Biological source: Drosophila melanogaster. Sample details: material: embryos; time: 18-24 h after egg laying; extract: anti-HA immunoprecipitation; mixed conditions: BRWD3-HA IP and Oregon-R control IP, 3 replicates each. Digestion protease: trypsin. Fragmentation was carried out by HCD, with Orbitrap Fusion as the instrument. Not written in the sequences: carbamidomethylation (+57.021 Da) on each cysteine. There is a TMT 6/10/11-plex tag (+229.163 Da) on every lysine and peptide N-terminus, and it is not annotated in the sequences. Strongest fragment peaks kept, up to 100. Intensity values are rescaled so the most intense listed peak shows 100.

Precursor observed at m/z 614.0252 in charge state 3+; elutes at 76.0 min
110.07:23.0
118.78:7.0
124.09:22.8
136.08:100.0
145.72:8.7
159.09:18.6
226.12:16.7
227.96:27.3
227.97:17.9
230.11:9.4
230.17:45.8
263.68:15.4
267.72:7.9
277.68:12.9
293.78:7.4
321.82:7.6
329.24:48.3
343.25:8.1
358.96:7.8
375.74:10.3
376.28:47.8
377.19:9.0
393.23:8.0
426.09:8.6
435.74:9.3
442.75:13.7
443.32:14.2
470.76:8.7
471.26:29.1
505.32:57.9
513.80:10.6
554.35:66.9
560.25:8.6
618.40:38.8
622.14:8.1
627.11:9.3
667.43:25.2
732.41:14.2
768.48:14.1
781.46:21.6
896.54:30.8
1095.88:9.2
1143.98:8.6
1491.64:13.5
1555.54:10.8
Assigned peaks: [(376.28, "y1"), (505.32, "y2"), (618.40, "y3"), (781.46, "y4"), (329.24, "b1"), (554.35, "b3"), (667.43, "b4"), (768.48, "b5"), (896.54, "b6"), (226.12, "internal-PQ"), (230.11, "internal-TQ"), (471.26, "internal-QITQ"), (136.08, "imm. Y"), (230.17, "cleaved tag")]
Top candidate: VPQITQYYLEK
Confidence: confident
Next best: -
Elemental formula: C81[13C]8H140N16[15N]2O23
Monoisotopic mass: 1839.0548 Da
Error: -0.5 ppm
Explained intensity: 60%
Bond coverage: 9 of 10
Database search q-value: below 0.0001